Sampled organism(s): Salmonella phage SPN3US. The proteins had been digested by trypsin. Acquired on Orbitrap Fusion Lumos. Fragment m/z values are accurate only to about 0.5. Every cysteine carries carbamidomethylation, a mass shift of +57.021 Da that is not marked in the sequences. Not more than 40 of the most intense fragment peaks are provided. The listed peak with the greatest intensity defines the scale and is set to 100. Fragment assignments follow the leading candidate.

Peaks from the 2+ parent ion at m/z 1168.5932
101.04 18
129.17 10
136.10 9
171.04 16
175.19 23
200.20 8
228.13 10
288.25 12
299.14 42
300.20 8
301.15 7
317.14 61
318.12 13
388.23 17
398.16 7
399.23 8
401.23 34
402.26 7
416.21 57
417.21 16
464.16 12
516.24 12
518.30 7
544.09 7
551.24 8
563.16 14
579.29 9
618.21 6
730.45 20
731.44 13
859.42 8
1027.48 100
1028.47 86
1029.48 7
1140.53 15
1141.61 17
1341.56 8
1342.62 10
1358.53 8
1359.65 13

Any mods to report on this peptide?
Yes, list dioxidation on W10.

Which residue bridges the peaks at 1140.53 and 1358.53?
The residue mass of tryptophan (W) with dioxidation is 218.07, which matches the gap of 218.00.

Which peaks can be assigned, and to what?
136.10 is immonium Y, 171.04 is b2-H2O+, 175.19 is y1+, 288.25 is y2+, 299.14 is b3-H2O+, 317.14 is b3+, 388.23 is a4+, 398.16 is b4-H2O+, 399.23 is b4-NH3+, 401.23 is y3+, 402.26 is y3+ M+1, 416.21 is b4+, 417.21 is b4+ M+1, 516.24 is y4+, 551.24 is a5+, 579.29 is b5+, 618.21 is b6-H2O+, 730.45 is y6+, 859.42 is y7+, 1027.48 is y9+, 1140.53 is y10+, 1341.56 is y11-NH3+, 1358.53 is y11+

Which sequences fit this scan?
  STQVYGQDVW(diox)LPAETLDLIR	90%

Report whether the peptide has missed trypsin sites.
Missed cleavages: none.

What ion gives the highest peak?
The peak at m/z 1027.48 is the ion y9+, which here means the last 9 residues (PAETLDLIR), charge 1+.

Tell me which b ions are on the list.
b3, b4 and b5.

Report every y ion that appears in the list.
y1, y2, y3, y4, y6, y7, y9, y10 and y11.